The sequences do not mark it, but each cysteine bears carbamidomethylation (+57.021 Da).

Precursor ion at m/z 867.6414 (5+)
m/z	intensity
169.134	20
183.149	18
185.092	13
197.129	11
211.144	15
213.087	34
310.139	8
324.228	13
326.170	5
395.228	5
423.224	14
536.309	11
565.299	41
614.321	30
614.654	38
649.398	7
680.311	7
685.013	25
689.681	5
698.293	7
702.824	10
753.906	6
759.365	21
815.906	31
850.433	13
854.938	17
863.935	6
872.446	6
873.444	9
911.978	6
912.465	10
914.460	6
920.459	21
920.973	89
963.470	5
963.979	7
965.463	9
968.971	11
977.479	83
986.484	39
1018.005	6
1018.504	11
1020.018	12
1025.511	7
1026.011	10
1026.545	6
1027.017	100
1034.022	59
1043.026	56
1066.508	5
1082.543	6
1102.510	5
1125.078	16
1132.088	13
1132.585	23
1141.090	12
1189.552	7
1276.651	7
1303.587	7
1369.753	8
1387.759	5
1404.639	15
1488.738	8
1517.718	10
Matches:
- EPILNIHDLTQIHSDMNLPVPDPILLTNSHDGLDGPTYK with an M+1 precursor (0.90)
Modified residues: none; Elemental formula: C192H302N50O62S; Theoretical neutral mass: 4332.1736 Da; Explained intensity: 89%; Backbone bonds with an ion: 16 of 38; Neutral mass: 4333.171 Da (M+1 peak)
Fragment ions:
  565.30 y5
  850.43 y8
  965.46 y9
  1102.51 y10
  1189.55 y11
  1303.59 y12
  1404.64 y13
  702.82 y13^2
  1517.72 y14
  759.37 y14^2
  815.91 y15^2
  872.45 y16^2
  920.97 y17^2
  614.32 y17^3
  1027.02 y19^2
  685.01 y19^3
  1125.08 y21^2
  1387.76 b12
  863.94 b15^2
  986.48 b17^2
  1043.03 b18^2
  1141.09 b20^2
  911.98 y17-H2O^2
  912.47 y17-NH3^2
  1018.01 y19-H2O^2
  1018.50 y19-NH3^2
  1369.75 b12-H2O
  753.91 b13-H2O^2
  854.94 b15-H2O^2
  920.46 b16-H2O^2
  977.48 b17-H2O^2
  1034.02 b18-H2O^2
  1082.54 b19-H2O^2
  1132.09 b20-H2O^2
  1132.59 b20-NH3^2
  169.13 internal PV-CO
  183.15 internal PI-CO
  185.09 internal PD-CO
  197.13 internal PV
  211.14 internal PI
  213.09 internal PD
  310.14 internal PDP
  324.23 internal PIL
  326.17 internal DPI
  423.22 internal PDPI
  536.31 internal PDPIL
  614.65 y17^3 M+1

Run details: Organism(s): Homo sapiens. For digestion, trypsin was used. Precursor fragmentation: HCD.